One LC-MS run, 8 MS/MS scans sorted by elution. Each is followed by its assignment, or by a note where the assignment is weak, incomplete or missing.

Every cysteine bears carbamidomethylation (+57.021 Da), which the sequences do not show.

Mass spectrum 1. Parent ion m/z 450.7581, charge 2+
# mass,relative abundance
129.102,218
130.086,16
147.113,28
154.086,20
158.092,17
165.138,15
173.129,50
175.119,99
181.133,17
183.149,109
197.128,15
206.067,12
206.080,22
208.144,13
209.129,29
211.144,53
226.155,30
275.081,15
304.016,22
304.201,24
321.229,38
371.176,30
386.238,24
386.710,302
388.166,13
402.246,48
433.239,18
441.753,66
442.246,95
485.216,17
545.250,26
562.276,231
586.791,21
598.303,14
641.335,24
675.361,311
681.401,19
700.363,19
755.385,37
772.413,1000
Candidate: KPLCNLR - 99%
Bonds covered: 5 of 6
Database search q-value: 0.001
Source protein: NACHT, LRR and PYD domains-containing protein 2 (NLRP2, Q9NX02)
Residues whose order the peaks leave open: N5-L6
Marked peaks: y1 175.119, y3 402.246, y4 562.276, y5 675.361, y6 772.413, y6^2+ 386.710, b2 226.155, y1-NH3 158.092, y4-NH3 545.250, y6-NH3 755.385, b2-H2O 208.144, b2-NH3 209.129, b3-H2O 321.229, precursor-H2O^2+ 441.753, precursor-NH3^2+ 442.246, int PL-CO 183.149, int PL 211.144, int CN 275.081, int PLC 371.176, int LCN 388.166, int PLCN 485.216, int PLCNL 598.303

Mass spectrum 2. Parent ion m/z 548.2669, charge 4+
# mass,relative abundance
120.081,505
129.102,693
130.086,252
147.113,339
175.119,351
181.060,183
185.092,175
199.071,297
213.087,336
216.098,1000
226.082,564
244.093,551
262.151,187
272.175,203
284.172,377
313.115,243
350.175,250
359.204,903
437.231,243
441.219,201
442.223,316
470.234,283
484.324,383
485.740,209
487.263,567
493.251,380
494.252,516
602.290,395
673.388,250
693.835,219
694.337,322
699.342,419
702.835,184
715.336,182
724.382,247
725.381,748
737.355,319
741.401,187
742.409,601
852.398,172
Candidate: WLHSHSGRPSATSSPDQPSR - 90%
Bonds covered: 7 of 19
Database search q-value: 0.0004
Source protein: Phosphatidylinositol-3,5-bisphosphate 3-phosphatase MTMR3 (MTMR3, Q13615)
Residues whose order the peaks leave open: W1-H3, S4-S14
Marked peaks: y1 175.119, y2 262.151, y3 359.204, y4 487.263, y5 602.290, y6 699.342, y6^2+ 350.175, b3 437.231, b16^2+ 852.398, y4-NH3 470.234, b13-H2O^2+ 693.835, b14-H2O^2+ 737.355, a2 272.175, b13-H2O^2+ isotope 694.337

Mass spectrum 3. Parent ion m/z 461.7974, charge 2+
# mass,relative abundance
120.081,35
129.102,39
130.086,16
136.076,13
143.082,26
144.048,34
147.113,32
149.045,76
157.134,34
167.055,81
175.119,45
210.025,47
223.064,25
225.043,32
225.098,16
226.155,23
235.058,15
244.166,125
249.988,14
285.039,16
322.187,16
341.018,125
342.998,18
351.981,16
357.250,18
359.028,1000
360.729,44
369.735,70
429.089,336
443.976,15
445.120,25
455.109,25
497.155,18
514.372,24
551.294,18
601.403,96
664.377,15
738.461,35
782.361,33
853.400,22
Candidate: ALHSLLLR - 90%
Bonds covered: 4 of 7
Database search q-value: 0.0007
Source protein: Platelet-activating factor acetylhydrolase IB subunit alpha1 (PAFAH1B3, Q15102)
Residues whose order the peaks leave open: A1-L2
Marked peaks: y1 175.119, y4 514.372, y5 601.403, y6 738.461, y6^2+ 369.735, b3 322.187, y6-H2O^2+ 360.729, a2 157.134

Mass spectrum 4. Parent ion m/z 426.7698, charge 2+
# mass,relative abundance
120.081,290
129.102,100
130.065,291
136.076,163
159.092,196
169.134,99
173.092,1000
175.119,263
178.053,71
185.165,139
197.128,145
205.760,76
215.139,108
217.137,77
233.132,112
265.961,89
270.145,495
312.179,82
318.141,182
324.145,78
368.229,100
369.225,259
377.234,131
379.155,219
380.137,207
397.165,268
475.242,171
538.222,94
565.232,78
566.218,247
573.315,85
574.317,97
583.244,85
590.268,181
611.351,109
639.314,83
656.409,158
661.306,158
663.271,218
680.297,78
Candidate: VPGTLLPR - 90%
Bonds covered: 3 of 7
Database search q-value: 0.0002
Source protein: Axin interactor, dorsalization-associated protein (AIDA, Q96BJ3)
Residues whose order the peaks leave open: G3-P7
Marked peaks: y1 175.119, y6 656.409, y7^2+ 377.234, b2 197.128, y3-NH3 368.229, a2 169.134

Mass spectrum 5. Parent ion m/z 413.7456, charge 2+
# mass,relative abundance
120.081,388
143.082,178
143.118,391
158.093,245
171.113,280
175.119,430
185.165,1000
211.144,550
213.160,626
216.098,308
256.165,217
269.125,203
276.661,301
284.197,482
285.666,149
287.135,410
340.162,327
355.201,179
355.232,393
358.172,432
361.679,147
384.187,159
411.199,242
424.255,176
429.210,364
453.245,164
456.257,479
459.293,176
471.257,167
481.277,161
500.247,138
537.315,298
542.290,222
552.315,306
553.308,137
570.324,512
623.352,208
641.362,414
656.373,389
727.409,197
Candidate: VAPRLDR - 55%; alternatively AREVPVR - 5%
Marked peaks (first sequence): y1 175.119, y5 656.373, y6 727.409, b2 171.113, y1-NH3 158.093, a2 143.118

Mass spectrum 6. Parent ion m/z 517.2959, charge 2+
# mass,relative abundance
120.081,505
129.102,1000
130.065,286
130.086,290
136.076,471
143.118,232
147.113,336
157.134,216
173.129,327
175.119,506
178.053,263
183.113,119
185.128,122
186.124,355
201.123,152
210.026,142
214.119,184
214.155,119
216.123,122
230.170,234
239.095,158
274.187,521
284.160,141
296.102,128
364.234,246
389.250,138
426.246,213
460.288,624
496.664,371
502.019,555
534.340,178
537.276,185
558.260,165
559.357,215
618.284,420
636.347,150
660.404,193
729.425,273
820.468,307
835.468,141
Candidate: NVALLAYNR - 70%; alternatively QRLIYQGR - 20%
Marked peaks (first sequence): y1 175.119, y5 636.347, y7 820.468, b2 214.119, a2 186.124, Imm-Y 136.076

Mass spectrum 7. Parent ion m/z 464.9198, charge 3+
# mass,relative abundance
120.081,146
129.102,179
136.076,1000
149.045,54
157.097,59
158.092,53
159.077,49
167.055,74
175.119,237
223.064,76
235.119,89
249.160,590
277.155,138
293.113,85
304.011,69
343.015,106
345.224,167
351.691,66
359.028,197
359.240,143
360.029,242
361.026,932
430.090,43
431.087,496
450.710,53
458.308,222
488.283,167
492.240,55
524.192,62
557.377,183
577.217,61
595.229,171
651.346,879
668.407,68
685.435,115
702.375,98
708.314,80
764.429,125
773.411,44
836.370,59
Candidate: HPECALQVLGLR - 99%
Bonds covered: 8 of 11
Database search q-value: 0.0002
Source protein: NACHT, LRR and PYD domains-containing protein 4 (NLRP4, Q96MN2)
Residues whose order the peaks leave open: H1-P2, E3-C4, G10-L11
Marked peaks: y1 175.119, y3 345.224, y4 458.308, y5 557.377, y6 685.435, b2 235.119, b4 524.192, b5 595.229, b6 708.314, b7 836.370, y1-NH3 158.092, y6-NH3 668.407, b5-H2O 577.217
Likely interfering peptide: YLYEIAR [z=2] - b2 277.155, y3 359.240, y4 488.283, y5 651.346, y6 764.429

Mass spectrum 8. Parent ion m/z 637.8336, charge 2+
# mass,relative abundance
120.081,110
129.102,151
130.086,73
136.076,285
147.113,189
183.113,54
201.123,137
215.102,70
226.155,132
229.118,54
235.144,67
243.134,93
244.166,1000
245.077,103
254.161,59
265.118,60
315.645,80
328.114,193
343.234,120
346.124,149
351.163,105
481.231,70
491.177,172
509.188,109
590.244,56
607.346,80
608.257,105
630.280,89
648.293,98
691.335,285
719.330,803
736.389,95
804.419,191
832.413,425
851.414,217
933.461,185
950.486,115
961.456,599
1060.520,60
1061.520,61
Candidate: DIFQLHLTCK - 60%
Marked peaks: y1 147.113, b2 229.118, y1-H2O 129.102, y1-NH3 130.086, b6-H2O 736.389, a2 201.123, Imm-F 120.081

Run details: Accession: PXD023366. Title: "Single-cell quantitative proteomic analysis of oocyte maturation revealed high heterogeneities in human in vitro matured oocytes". Organism of origin: Homo sapiens. Single-cell label-free proteomics compared human oocytes at the germinal vesicle (immature) stage with metaphase II oocytes matured in vitro or in vivo, to describe protein changes during maturation and heterogeneity of in vitro matured oocytes. Several oocytes were often taken from the same donor. The sample: material: oocyte (single cell); time: germinal vesicle stage; treatment: none (immature). Digested with trypsin. The measurements used Q Exactive HF as the mass spectrometer and HCD for fragmentation.